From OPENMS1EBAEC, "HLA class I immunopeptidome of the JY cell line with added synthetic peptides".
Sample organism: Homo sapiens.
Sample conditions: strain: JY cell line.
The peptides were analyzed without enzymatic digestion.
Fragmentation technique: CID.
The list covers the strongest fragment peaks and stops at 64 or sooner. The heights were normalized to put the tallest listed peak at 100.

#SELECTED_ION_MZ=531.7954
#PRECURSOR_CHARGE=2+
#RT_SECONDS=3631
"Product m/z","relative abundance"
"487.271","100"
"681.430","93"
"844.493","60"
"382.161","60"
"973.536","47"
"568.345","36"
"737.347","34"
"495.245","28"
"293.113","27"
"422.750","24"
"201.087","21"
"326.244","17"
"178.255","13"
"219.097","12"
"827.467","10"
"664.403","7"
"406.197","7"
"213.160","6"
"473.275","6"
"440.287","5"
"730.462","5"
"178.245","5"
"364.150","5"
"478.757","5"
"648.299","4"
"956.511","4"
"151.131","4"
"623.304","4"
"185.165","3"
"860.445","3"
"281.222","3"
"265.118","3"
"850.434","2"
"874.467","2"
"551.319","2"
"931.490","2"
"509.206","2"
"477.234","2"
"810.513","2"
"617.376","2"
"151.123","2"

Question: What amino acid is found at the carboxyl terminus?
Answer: Alanine, written A.

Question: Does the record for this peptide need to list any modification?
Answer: Negative.

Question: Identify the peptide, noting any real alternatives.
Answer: VIINQIYEA
Match confidence: near certain

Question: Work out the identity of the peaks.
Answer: a2 at 185.17 | y2-H2O at 201.09 | b2 at 213.16 | y2 at 219.10 | internal-YE-CO at 265.12 | internal-YE at 293.11 | b3 at 326.24 | y3-H2O at 364.15 | y3 at 382.16 | internal-IYE at 406.20 | b4 at 440.29 | y4-H2O at 477.23 | y4 at 495.25 | b5-NH3 at 551.32 | b5 at 568.35 | y5 at 623.30 | b6-NH3 at 664.40 | b6 at 681.43 | y6 at 737.35 | b7-NH3 at 827.47 | b7 at 844.49 | y7 at 850.43 | b8-NH3 at 956.51 | b8 at 973.54

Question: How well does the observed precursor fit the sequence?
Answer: Since the calculated m/z is 531.7951, the error works out to +0.5 ppm.

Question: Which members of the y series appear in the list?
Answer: y2, y3, y4, y5, y6 and y7.